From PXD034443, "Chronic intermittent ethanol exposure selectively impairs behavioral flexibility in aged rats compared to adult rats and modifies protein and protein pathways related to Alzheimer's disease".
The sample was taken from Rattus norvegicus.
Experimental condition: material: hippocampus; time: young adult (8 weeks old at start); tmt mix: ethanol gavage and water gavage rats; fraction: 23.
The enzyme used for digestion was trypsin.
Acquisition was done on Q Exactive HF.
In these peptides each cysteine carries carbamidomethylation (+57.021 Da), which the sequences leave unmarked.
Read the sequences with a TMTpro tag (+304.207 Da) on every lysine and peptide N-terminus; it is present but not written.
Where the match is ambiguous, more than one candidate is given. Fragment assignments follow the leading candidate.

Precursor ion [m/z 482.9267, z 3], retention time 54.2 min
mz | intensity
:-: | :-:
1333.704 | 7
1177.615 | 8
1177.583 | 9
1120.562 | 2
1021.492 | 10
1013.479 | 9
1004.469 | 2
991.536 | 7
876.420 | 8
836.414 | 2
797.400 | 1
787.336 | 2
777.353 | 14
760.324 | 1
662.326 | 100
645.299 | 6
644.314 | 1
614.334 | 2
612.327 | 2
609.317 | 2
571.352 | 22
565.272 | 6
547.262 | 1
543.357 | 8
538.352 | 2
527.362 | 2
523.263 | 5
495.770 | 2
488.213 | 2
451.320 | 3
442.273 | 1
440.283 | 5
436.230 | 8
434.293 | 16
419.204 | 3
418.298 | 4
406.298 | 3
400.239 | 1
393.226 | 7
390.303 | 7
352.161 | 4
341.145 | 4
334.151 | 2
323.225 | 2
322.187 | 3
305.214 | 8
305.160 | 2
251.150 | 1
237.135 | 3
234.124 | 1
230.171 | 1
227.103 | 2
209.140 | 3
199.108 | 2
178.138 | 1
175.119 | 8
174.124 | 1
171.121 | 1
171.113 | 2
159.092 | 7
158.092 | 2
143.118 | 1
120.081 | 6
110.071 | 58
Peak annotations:
  110.07 imm(H)
  120.08 imm(F)
  158.09 y1-NH3
  175.12 y1
  199.11 internal PE-CO
  227.10 internal PE
  305.16 y2-NH3
  305.21 cleaved tag
  322.19 y2
  341.15 internal PEN
  390.30 a1
  393.23 b4 2+
  418.30 b1
  419.20 y3-NH3
  436.23 y3
  488.21 internal PENF
  543.36 a2
  547.26 y4-H2O
  565.27 y4
  571.35 b2
  644.31 y5-H2O
  645.30 y5-NH3
  662.33 y5
  760.32 y6-NH3
  777.35 y6
  876.42 y7
Putative peptide: LH[Oxidation]VDPENFR - 40%